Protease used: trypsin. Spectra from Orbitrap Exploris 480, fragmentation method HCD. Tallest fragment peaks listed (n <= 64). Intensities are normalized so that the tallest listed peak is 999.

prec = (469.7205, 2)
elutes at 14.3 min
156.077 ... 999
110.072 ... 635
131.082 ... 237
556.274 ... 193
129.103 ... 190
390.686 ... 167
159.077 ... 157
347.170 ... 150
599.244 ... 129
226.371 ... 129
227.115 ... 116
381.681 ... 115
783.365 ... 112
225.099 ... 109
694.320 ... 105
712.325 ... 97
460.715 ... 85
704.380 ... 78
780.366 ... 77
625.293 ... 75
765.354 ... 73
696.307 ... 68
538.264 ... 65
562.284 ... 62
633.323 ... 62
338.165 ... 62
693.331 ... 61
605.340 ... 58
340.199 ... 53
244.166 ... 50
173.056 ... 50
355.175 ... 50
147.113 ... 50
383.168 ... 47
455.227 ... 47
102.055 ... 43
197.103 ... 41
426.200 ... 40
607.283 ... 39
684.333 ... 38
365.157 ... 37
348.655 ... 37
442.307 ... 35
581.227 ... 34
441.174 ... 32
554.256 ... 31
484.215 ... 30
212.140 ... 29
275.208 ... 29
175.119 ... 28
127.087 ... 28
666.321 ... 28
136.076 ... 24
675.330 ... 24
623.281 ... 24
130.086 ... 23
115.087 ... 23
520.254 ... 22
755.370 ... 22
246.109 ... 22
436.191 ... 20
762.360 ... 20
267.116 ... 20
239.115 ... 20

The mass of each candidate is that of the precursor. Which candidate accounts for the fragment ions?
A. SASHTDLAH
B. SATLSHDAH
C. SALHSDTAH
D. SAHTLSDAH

Answer: A

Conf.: 0.99
Fragment matches:
156.077 → y1 +H
227.115 → y2 +A
340.199 → y3 +L
455.227 → y4 +D
556.274 → y5 +T
693.331 → y6 +H
347.170 → y6^2
780.366 → y7 +S
390.686 → y7^2
159.077 → b2 +SA
246.109 → b3 +S
383.168 → b4 +H
484.215 → b5 +T
599.244 → b6 +D
712.325 → b7 +L
783.365 → b8 +A
538.264 → y5-H2O
338.165 → y6-H2O^2
762.360 → y7-H2O
381.681 → y7-H2O^2
365.157 → b4-H2O
581.227 → b6-H2O
694.320 → b7-H2O
765.354 → b8-H2O
131.082 → a2
355.175 → a4
684.333 → a7
755.370 → a8
460.715 → parent-H2O^2
197.103 → internal SH-CO
225.099 → internal SH
239.115 → internal HT
441.174 → internal SHTD
110.072 → immonium H